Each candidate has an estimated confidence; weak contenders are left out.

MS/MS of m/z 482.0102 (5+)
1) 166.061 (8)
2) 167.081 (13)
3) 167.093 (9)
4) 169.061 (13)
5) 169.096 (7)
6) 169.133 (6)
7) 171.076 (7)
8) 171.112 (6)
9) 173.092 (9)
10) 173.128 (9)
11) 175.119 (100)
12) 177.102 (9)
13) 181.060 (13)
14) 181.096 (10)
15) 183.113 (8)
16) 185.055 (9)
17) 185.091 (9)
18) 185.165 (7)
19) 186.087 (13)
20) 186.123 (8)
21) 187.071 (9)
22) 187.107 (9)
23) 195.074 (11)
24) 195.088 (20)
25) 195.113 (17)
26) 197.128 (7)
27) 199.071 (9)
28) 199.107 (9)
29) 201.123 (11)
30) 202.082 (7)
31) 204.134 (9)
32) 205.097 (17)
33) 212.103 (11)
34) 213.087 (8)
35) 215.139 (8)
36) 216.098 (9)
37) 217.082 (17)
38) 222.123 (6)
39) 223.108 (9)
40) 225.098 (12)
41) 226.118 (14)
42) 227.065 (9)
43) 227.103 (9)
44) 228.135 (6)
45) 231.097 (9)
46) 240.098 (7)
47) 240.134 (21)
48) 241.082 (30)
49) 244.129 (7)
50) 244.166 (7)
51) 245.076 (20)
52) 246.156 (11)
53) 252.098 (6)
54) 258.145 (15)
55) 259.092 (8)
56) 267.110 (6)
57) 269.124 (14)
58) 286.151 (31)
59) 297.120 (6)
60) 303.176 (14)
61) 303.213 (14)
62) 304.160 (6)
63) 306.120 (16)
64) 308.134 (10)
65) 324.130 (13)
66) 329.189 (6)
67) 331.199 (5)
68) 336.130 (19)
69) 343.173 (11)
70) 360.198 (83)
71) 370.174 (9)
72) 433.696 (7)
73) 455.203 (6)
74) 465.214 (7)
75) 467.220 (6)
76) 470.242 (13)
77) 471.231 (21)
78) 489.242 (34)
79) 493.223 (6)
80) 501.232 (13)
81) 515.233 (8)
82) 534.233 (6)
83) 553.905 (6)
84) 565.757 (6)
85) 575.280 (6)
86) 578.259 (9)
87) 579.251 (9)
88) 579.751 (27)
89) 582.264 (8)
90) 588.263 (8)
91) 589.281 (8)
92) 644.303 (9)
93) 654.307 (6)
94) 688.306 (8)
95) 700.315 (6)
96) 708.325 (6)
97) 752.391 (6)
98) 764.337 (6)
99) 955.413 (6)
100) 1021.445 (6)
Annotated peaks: 175.119 is y1 +R, 303.176 is y2 +Q, 360.198 is y3 +G, 489.242 is y4 +E, 195.088 is b2 +HG, 324.130 is b3 +E, 433.696 is b7++, 515.233 is b8++ +Y, 579.751 is b9++ +E, 708.325 is b11++ +KE, 553.905 is b13+++ +ED, 286.151 is y2-NH3, 343.173 is y3-NH3, 471.231 is y4-H2O, 306.120 is b3-H2O, 167.093 is a2
Candidates: {"HGEW(ox)RPSYEKEEDEEEGQR": "tentative, 60%", "HGEWRP(ox)SYEKEEDEEEGQR": "speculative, 10%"}
Localization is not certain.
Observed mass: 2405.015 Da

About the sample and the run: Protein digestion was performed with trypsin. Fragmentation = HCD.